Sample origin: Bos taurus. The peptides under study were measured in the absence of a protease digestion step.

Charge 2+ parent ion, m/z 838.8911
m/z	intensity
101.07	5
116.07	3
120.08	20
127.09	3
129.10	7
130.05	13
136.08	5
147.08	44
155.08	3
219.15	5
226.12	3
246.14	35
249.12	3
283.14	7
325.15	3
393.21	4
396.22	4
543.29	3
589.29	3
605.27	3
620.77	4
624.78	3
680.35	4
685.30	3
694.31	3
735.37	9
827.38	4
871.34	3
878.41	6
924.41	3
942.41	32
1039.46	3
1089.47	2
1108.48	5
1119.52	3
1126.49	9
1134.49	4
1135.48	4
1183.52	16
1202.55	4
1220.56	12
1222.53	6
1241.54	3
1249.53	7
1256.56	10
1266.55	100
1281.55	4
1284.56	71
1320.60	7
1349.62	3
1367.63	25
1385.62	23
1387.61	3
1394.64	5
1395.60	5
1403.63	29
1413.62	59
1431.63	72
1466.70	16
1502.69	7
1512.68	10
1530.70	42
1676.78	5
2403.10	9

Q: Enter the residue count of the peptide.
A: Residues: 15.

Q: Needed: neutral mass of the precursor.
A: The m/z less the proton mass (1.00728), all multiplied by 2, is 1675.768 Da.

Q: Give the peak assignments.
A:
- Imm-Q, 101.07
- Imm-F, 120.08
- a2, 127.09
- y1-NH3, 130.05
- y1, 147.08
- b2, 155.08
- PQ internal, 226.12
- y2, 246.14
- TF internal, 249.12
- b3, 283.14
- y3, 393.21
- b4, 396.22
- b5, 543.29
- PSGTFV internal, 589.29
- b6, 680.35
- y7, 735.37
- b7, 827.38
- b8-CH4SO, 878.41
- b8-H2O, 924.41
- b8, 942.41
- b9, 1039.46
- b10-H2O, 1108.48
- b11-CH4SO, 1119.52
- b10, 1126.49
- y10, 1134.49
- b11, 1183.52
- b12-CH4SO, 1220.56
- a12, 1256.56
- b12-H2O, 1266.55
- y11, 1281.55
- b12, 1284.56
- b13-CH4SO, 1367.63
- y12, 1394.64
- a13, 1403.63
- b13-H2O, 1413.62
- b13, 1431.63
- b14-CH4SO, 1466.70
- b14-H2O, 1512.68
- b14, 1530.70

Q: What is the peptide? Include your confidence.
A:
1) GPQLFHM(+15.99)DPSGTFVQ - very high

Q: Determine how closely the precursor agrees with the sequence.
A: The error is +0.7 ppm relative to the theoretical m/z of 838.8905.